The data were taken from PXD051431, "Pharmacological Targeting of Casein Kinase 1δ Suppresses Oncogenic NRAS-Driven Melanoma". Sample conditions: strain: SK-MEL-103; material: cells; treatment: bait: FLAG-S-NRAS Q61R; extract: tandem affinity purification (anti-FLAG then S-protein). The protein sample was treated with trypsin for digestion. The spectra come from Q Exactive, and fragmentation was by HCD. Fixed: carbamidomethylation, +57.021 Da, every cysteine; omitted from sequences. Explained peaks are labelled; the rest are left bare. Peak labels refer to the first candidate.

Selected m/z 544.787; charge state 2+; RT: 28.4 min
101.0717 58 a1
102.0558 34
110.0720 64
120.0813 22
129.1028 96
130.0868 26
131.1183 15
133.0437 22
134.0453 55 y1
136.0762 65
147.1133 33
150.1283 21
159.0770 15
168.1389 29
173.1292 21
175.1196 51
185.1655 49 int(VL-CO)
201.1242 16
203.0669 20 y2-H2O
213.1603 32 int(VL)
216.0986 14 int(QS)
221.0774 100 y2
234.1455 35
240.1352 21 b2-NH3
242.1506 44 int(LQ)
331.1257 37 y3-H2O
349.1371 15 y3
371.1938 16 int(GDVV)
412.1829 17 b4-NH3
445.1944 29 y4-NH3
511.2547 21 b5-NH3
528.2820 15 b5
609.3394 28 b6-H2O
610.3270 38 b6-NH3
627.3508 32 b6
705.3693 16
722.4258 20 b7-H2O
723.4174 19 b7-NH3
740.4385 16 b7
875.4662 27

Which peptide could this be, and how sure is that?
QKGDVVLQSD, 99%

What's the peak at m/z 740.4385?
The annotation at m/z 740.4385 is b7, which stands for the first 7 residues (QKGDVVL), charge 1+.

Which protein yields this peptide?
Unconventional myosin-Ic (MYO1C, O00159), residues 988 to 997.

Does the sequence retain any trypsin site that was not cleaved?
The count is 1, after K2.